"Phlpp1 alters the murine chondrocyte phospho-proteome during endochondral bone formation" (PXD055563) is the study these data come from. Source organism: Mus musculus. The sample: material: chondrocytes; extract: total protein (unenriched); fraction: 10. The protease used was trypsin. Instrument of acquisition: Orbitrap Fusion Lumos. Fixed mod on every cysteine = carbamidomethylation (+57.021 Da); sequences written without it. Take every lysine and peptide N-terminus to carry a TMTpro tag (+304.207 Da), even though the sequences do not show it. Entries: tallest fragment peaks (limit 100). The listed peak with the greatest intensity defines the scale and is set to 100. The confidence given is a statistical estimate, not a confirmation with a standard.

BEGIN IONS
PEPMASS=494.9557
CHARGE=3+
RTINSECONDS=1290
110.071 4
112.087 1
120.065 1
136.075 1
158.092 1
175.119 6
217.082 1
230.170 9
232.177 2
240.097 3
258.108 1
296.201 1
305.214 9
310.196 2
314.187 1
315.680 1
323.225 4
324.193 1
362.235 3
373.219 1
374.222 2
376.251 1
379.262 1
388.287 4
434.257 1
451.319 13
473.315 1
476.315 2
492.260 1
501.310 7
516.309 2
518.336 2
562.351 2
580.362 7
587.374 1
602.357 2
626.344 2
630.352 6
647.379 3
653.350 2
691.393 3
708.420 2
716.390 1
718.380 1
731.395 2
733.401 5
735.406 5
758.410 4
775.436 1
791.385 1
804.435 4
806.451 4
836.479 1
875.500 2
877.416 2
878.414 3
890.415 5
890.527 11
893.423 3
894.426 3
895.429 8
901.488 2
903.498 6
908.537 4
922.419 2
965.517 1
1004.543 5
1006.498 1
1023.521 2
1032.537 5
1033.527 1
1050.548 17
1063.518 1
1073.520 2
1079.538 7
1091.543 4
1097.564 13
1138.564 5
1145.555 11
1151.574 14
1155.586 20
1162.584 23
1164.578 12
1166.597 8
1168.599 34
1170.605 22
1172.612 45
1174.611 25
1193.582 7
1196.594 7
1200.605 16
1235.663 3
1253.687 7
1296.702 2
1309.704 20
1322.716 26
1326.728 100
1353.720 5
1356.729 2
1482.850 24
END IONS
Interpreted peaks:
| m/z | ion |
|---|---|
| 112.087 | imm(R-NH3) |
| 305.214 | cleaved tag |
| 315.680 | b3-NH3++ |
| 324.193 | b3++ |
| 362.235 | b1 |
| 451.319 | y1 |
| 501.310 | b2-NH3 |
| 518.336 | b2 |
| 562.351 | y2-H2O |
| 580.362 | y2 |
| 630.352 | b3-NH3 |
| 647.379 | b3 |
| 691.393 | y3-NH3 |
| 708.420 | y3 |
| 758.410 | b4-NH3 |
| 775.436 | b4 |
| 836.479 | y4 |
| 875.500 | a5 |
| 903.498 | b5 |
| 965.517 | y5 |
| 1004.543 | a6 |
| 1032.537 | b6 |
| 1482.850 | parent |
Ranked matches:
1. GREQQEK [fairly confident]
Precursor error: +0.4 ppm
Protein: Paired amphipathic helix protein Sin3a (Sin3a, Q60520)
Location: 1140-1146